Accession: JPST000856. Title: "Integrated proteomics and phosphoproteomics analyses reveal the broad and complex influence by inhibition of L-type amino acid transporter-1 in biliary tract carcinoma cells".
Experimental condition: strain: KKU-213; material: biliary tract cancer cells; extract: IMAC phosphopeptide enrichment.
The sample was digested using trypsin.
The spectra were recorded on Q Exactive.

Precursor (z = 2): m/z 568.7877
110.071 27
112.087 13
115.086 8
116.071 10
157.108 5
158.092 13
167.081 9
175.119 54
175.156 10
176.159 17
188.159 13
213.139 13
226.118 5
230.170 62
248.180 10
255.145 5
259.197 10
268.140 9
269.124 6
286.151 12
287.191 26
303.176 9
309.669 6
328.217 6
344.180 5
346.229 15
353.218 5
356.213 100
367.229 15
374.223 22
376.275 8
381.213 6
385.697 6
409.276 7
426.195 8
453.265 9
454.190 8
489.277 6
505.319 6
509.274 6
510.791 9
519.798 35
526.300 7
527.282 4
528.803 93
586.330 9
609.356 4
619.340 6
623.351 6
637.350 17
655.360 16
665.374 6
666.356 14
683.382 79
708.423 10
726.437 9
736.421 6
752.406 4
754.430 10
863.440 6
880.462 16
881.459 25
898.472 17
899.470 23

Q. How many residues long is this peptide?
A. Its length is 8 residues.

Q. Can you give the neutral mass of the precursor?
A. Neutral mass: 1135.561 Da; formula: (m/z − 1.00728) × 2.

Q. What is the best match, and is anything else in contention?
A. [TMT6plex]-GS[Phospho]PPSVQR (prob. 0.99)

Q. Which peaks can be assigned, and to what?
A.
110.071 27 n/a
112.087 13 imm(R-NH3)
115.086 8 n/a
116.071 10 n/a
157.108 5 y1-H2O
158.092 13 y1-NH3
167.081 9 n/a
175.119 54 y1
175.156 10 n/a
176.159 17 n/a
188.159 13 n/a
213.139 13 n/a
226.118 5 n/a
230.170 62 whole tag
248.180 10 n/a
255.145 5 n/a
259.197 10 a1
268.140 9 n/a
269.124 6 n/a
286.151 12 y2-NH3
287.191 26 b1
303.176 9 y2
309.669 6 n/a
328.217 6 n/a
344.180 5 n/a
346.229 15 n/a
353.218 5 n/a
356.213 100 b2-H3PO4
367.229 15 n/a
374.223 22 n/a
376.275 8 n/a
381.213 6 internal-PPSV
385.697 6 n/a
409.276 7 n/a
426.195 8 a2
453.265 9 b3-H3PO4
454.190 8 b2
489.277 6 y4
505.319 6 n/a
509.274 6 internal-PPSVQ
510.791 9 n/a
519.798 35 p-H3PO4 2+
526.300 7 n/a
527.282 4 n/a
528.803 93 n/a
586.330 9 y5
609.356 4 n/a
619.340 6 n/a
623.351 6 n/a
637.350 17 b5-H3PO4
655.360 16 n/a
665.374 6 y6-H2O
666.356 14 y6-NH3
683.382 79 y6
708.423 10 n/a
726.437 9 n/a
736.421 6 b6-H3PO4
752.406 4 y7-H3PO4
754.430 10 n/a
863.440 6 n/a
880.462 16 n/a
881.459 25 n/a
898.472 17 n/a
899.470 23 n/a

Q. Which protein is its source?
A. Coiled-coil domain-containing protein 86 (CCDC86, Q9H6F5), residues 46 to 53.

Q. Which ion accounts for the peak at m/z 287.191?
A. The peak at m/z 287.191 belongs to b1, i.e. the first residue (G), charge 1+.

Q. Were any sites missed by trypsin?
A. No, none.

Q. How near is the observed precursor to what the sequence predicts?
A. The error is +1.6 ppm relative to the theoretical m/z of 568.7868.